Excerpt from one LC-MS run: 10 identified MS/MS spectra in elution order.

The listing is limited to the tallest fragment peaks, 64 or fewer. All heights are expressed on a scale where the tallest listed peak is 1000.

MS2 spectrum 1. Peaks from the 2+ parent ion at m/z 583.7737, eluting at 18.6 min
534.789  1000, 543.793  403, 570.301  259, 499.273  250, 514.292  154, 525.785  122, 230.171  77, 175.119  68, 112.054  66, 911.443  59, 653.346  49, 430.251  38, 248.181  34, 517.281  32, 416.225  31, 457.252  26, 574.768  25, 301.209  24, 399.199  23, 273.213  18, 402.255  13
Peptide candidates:
1) [+229.1629]-AES[+79.9663]PGPGSR [99%]
Mods: a TMT 6/10/11-plex tag on the N-terminus and phosphorylation on S3
Precursor mass error: -0.3 ppm
Intensity explained: 68%
Species: Homo sapiens
Fragment ions: [(175.12, "y1"), (230.17, "cleaved tag"), (273.21, "a1"), (301.21, "b1"), (399.20, "y4-17"), (402.26, "a2"), (416.23, "y4"), (430.25, "b2"), (499.27, "b3-98"), (534.79, "p-98^2+"), (570.30, "y6"), (574.77, "p-18^2+"), (653.35, "b5-98")]

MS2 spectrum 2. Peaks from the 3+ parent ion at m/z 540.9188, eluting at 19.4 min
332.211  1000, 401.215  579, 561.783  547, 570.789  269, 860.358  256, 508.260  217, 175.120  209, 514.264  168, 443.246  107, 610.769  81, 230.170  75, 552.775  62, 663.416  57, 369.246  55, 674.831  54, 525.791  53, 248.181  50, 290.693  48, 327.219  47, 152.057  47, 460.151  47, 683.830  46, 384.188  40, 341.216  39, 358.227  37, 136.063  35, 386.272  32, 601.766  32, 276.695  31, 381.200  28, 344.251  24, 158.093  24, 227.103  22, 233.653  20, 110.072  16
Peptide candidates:
1) [+229.1629]-RPPT[+79.9663]PC[+57.0215]SDPER [99%]
Mods: a TMT 6/10/11-plex tag on the N-terminus, phosphorylation on T4 and carbamidomethylation on C6
Precursor mass error: +1.0 ppm
Intensity explained: 76%
Species: Homo sapiens
Fragment ions: [(158.09, "y1-17"), (175.12, "y1"), (227.10, "int(PE)"), (230.17, "cleaved tag"), (233.65, "b2-17^2+"), (290.69, "b3^2+"), (332.21, "b4-98^2+"), (381.20, "b4^2+"), (384.19, "y3-17"), (386.27, "b1"), (401.22, "y3"), (460.15, "int(PC[+57.0215]SD)"), (508.26, "p-98^3+"), (561.78, "b8-98^2+"), (601.77, "b8-18^2+"), (610.77, "b8^2+"), (663.42, "b4-98"), (674.83, "b10-98^2+"), (860.36, "y7")]

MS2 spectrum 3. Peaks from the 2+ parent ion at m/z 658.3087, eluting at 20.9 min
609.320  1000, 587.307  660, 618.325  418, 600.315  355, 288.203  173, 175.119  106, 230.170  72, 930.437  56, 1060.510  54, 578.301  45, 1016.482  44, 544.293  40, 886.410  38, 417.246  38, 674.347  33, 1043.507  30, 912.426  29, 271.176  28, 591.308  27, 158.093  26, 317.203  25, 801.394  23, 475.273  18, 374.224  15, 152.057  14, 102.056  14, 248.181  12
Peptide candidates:
1) [+229.1629]-SGTS[+79.9663]QEELR [98%]
Mods: a TMT 6/10/11-plex tag on the N-terminus and phosphorylation on S4
Precursor mass error: +0.7 ppm
Intensity explained: 49%
Species: Homo sapiens
Fragment ions: [(102.06, "immonium E"), (158.09, "y1-17"), (175.12, "y1"), (230.17, "cleaved tag"), (271.18, "y2-17"), (288.20, "y2"), (317.20, "b1"), (374.22, "b2"), (417.25, "y3"), (475.27, "b3"), (544.29, "b4-98"), (609.32, "p-98^2+"), (674.35, "y5"), (801.39, "b6-98"), (930.44, "b7-98")]

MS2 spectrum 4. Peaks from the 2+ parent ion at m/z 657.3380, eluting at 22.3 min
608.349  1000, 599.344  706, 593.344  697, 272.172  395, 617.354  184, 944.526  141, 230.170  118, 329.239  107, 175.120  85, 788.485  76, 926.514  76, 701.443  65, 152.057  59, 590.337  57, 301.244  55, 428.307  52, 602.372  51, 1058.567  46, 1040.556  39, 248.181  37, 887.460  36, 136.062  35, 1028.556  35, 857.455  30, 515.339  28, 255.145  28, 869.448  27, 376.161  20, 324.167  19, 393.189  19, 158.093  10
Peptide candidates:
1) [+229.1629]-VVSSVSSS[+79.9663]PR [95%]
Mods: a TMT 6/10/11-plex tag on the N-terminus and phosphorylation on S8
Precursor mass error: +1.8 ppm
Intensity explained: 50%
Species: Homo sapiens
Fragment ions: [(158.09, "y1-17"), (175.12, "y1"), (230.17, "cleaved tag"), (255.15, "y2-17"), (272.17, "y2"), (301.24, "a1"), (329.24, "b1"), (428.31, "b2"), (515.34, "b3"), (602.37, "b4"), (608.35, "p-98^2+"), (701.44, "b5"), (887.46, "y9-98"), (944.53, "b8-98")]

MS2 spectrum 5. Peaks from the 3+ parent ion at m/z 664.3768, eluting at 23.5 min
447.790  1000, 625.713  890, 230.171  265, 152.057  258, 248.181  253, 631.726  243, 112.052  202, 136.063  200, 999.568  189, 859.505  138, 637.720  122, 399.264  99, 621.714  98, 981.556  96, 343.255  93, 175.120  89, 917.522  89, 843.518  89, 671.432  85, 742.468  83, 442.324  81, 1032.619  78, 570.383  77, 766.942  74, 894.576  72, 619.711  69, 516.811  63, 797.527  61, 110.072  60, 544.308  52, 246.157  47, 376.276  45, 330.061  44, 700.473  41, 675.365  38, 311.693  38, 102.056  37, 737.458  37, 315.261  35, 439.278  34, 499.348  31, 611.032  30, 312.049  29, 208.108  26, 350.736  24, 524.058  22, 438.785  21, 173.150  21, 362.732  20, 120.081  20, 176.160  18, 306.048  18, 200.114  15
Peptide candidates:
1) [+229.1629]-LVGATATSS[+79.9663]PPPK[+229.1629]AR [90%]
2) [+229.1629]-LVGATATS[+79.9663]SPPPK[+229.1629]AR [10%]
Mods: a TMT 6/10/11-plex tag on the N-terminus, phosphorylation on S9 and a TMT 6/10/11-plex tag on K13
Precursor mass error: +3.4 ppm
Intensity explained: 42%
Species: Homo sapiens
Fragment ions, taking the likeliest candidate: [(175.12, "y1"), (230.17, "cleaved tag"), (246.16, "y2"), (315.26, "a1"), (343.26, "b1"), (350.74, "y4^2+"), (399.26, "y5^2+"), (439.28, "y6-17^2+"), (442.32, "b2"), (447.79, "y6^2+"), (499.35, "b3"), (570.38, "b4"), (671.43, "b5"), (700.47, "y4"), (742.47, "b6"), (797.53, "y5"), (843.52, "b7"), (894.58, "y6"), (999.57, "b9-98")]

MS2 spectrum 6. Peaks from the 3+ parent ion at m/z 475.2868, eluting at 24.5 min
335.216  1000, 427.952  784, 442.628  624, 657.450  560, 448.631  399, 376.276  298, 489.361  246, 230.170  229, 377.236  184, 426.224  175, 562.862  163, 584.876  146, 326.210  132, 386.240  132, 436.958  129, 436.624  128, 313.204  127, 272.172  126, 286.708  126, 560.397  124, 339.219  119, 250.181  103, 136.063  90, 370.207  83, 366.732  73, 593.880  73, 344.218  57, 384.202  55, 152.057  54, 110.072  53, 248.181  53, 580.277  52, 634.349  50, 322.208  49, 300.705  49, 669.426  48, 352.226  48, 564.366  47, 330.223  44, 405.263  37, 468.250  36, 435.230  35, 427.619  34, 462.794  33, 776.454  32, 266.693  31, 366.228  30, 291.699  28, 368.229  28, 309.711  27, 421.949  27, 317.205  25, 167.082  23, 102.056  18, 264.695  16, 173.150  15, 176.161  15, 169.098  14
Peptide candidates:
1) [+229.1629]-LRTS[+79.9663]PALK[+229.1629] [95%]
2) [+229.1629]-LRT[+79.9663]SPALK[+229.1629] [5%]
Mods: a TMT 6/10/11-plex tag on the N-terminus, phosphorylation on S4 and a TMT 6/10/11-plex tag on K8
Precursor mass error: +1.4 ppm
Intensity explained: 45%
Species: Homo sapiens
Fragment ions, taking the likeliest candidate: [(169.10, "int(PA)"), (230.17, "cleaved tag"), (250.18, "b2^2+"), (291.70, "b3-18^2+"), (300.71, "b3^2+"), (335.22, "b4-98^2+"), (376.28, "y1"), (384.20, "b4^2+"), (442.63, "p-98^3+"), (468.25, "b6^2+"), (489.36, "y2"), (560.40, "y3"), (657.45, "y4"), (669.43, "b4-98")]

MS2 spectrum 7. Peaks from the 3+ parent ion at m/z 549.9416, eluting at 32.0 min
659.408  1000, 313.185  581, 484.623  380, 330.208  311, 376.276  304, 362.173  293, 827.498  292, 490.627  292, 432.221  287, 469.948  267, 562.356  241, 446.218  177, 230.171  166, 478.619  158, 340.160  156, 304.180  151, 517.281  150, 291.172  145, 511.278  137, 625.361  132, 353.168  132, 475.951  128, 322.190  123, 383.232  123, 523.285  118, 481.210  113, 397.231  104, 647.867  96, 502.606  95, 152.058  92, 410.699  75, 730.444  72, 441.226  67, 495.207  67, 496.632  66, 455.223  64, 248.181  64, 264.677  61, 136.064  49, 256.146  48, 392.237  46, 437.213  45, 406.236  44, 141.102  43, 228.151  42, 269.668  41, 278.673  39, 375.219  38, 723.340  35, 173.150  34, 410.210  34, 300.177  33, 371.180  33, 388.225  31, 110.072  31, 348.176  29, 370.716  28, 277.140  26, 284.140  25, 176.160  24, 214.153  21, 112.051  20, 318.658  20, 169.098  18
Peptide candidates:
1) [+229.1629]-S[+79.9663]RTS[+79.9663]PAPWK[+229.1629] [85%]
2) [+229.1629]-S[+79.9663]RT[+79.9663]SPAPWK[+229.1629] [10%]
Mods: a TMT 6/10/11-plex tag on the N-terminus, phosphorylation on S1, phosphorylation on S4 and a TMT 6/10/11-plex tag on K9
Precursor mass error: +2.5 ppm
Intensity explained: 41%
Species: Homo sapiens
Fragment ions, taking the likeliest candidate: [(228.15, "b2-98^2+"), (230.17, "cleaved tag"), (277.14, "b2^2+"), (278.67, "b3-98^2+"), (318.66, "b3-18^2+"), (330.21, "y3^2+"), (362.17, "b4-98^2+"), (376.28, "y1"), (410.70, "b5-98^2+"), (446.22, "b6-98^2+"), (495.21, "b6^2+"), (517.28, "p-98^3+"), (562.36, "y2"), (659.41, "y3"), (723.34, "b4-98"), (730.44, "y4"), (827.50, "y5")]

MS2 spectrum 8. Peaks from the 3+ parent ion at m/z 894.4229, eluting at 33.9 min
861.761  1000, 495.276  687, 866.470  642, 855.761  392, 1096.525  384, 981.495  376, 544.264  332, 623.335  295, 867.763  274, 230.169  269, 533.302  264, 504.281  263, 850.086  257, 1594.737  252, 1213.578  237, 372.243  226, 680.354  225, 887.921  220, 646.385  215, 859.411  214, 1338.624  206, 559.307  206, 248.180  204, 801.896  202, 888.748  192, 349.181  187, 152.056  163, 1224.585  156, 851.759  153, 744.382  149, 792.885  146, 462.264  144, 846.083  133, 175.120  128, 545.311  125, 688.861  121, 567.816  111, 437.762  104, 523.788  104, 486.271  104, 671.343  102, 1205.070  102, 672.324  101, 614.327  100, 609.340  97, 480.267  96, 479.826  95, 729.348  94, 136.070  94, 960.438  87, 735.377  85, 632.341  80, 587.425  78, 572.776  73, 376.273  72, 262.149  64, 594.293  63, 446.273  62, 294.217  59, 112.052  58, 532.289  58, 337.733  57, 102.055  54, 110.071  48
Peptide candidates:
1) [+229.1629]-K[+229.1629]SS[+79.9663]MDGAQNQDDGYLALSSR [90%]
2) [+229.1629]-K[+229.1629]S[+79.9663]SMDGAQNQDDGYLALSSR [5%]
Mods: a TMT 6/10/11-plex tag on the N-terminus, a TMT 6/10/11-plex tag on K1 and phosphorylation on S3
Precursor mass error: -3.8 ppm
Intensity explained: 66%
Species: Homo sapiens
Fragment ions, taking the likeliest candidate: [(175.12, "y1"), (230.17, "cleaved tag"), (262.15, "y2"), (294.22, "b1^2+"), (337.73, "b2^2+"), (349.18, "y3"), (372.24, "b3-98^2+"), (437.76, "b4-98^2+"), (462.26, "y4"), (495.28, "b5-98^2+"), (523.79, "b6-98^2+"), (533.30, "y5"), (544.26, "b5^2+"), (559.31, "b7-98^2+"), (572.78, "b6^2+"), (587.43, "b1"), (623.34, "b8-98^2+"), (646.39, "y6"), (672.32, "b8^2+"), (680.35, "b9-98^2+"), (729.35, "b9^2+"), (744.38, "b10-98^2+"), (801.90, "b11-98^2+"), (859.41, "b12-98^2+"), (861.76, "p-98^3+"), (866.47, "y8"), (887.92, "b13-98^2+"), (888.75, "p-17^3+"), (981.50, "y9"), (1096.53, "y10"), (1224.59, "y11"), (1338.62, "y12"), (1594.74, "y15")]

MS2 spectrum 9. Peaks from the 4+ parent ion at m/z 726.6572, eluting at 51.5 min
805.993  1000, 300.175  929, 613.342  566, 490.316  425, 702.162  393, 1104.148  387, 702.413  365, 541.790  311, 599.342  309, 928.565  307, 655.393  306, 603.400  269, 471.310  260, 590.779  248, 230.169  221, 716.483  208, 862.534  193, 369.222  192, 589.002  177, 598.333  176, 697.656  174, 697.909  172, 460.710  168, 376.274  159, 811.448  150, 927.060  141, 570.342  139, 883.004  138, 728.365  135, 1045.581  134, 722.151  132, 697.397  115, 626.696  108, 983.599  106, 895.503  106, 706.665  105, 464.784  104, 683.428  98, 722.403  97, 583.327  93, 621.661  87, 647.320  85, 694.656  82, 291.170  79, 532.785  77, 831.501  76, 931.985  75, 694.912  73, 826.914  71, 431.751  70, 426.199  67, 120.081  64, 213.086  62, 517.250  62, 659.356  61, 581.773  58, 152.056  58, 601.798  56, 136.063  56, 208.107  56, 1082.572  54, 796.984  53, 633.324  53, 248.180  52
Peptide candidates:
1) [+229.1629]-RGSS[+79.9663]PGSLEIPK[+229.1629]DLPDILNK[+229.1629] [95%]
2) [+229.1629]-RGS[+79.9663]SPGSLEIPK[+229.1629]DLPDILNK[+229.1629] [5%]
Mods: a TMT 6/10/11-plex tag on the N-terminus, phosphorylation on S4, a TMT 6/10/11-plex tag on K12 and a TMT 6/10/11-plex tag on K20
Precursor mass error: -4.8 ppm
Intensity explained: 70%
Species: Homo sapiens
Fragment ions, taking the likeliest candidate: [(213.09, "int(PD)"), (230.17, "cleaved tag"), (300.18, "b4-98^2+"), (376.27, "y1"), (426.20, "b6^2+"), (460.71, "b7-18^2+"), (464.78, "y6^2+"), (490.32, "y2"), (517.25, "b8-18^2+"), (541.79, "b9-98^2+"), (570.34, "int(PK[+229.1629]D)"), (581.77, "b9-18^2+"), (590.78, "b9^2+"), (598.33, "b10-98^2+"), (599.34, "b4-98"), (603.40, "y3"), (621.66, "b13^3+"), (647.32, "b10^2+"), (659.36, "b14^3+"), (683.43, "int(IPK[+229.1629]D)"), (702.16, "p-98^4+"), (702.41, "p-98^4+ isotope"), (716.48, "y4"), (722.15, "p-18^4+"), (722.40, "p-17^4+"), (796.98, "y10-18^2+"), (805.99, "y10^2+"), (831.50, "y5"), (862.53, "y11^2+"), (883.00, "b13-98^2+"), (895.50, "int(PK[+229.1629]DLPD)"), (927.06, "y12^2+"), (928.57, "y6"), (931.99, "b13^2+"), (983.60, "y13^2+"), (1045.58, "b16-98^2+"), (1082.57, "b9-98"), (1104.15, "y16^2+")]

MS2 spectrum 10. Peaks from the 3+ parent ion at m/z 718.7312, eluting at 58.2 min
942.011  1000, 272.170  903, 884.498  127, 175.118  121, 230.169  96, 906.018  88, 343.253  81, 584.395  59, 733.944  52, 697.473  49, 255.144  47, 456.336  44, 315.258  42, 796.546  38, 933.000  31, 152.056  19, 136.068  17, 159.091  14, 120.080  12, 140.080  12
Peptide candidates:
1) [+229.1629]-ILQLVATGAVRDWDDPR [99%]
Mods: a TMT 6/10/11-plex tag on the N-terminus
Precursor mass error: -3.6 ppm
Intensity explained: 95%
Species: Homo sapiens
Fragment ions: [(159.09, "immonium W"), (175.12, "y1"), (230.17, "cleaved tag"), (255.14, "y2-17"), (272.17, "y2"), (315.26, "a1"), (343.25, "b1"), (456.34, "b2"), (584.40, "b3"), (697.47, "b4"), (733.94, "b12^2+"), (796.55, "b5"), (884.50, "b14^2+"), (933.00, "b15-18^2+"), (942.01, "b15^2+")]

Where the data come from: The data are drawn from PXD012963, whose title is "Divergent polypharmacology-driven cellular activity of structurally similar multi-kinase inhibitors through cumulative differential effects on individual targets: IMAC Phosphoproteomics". The biological source of the sample is Homo sapiens. The study compares two structurally related multi-kinase inhibitors, foretinib and cabozantinib, in lung cancer cells to explain their different anticancer activity. This dataset holds IMAC phosphoproteomics of H1155 cells treated with either drug or DMSO in duplicate, with all six samples combined in one TMT 6-plex pool and split into fractions. Sample conditions: strain: NCI-H1155; material: cells; health: lung cancer cell line; dose: 1 µM; time: 3 h; extract: IMAC phosphopeptide enrichment; tmt channels: DMSO vehicle, foretinib, cabozantinib (duplicates each). The digest was prepared with trypsin. MS/MS acquired on Q Exactive.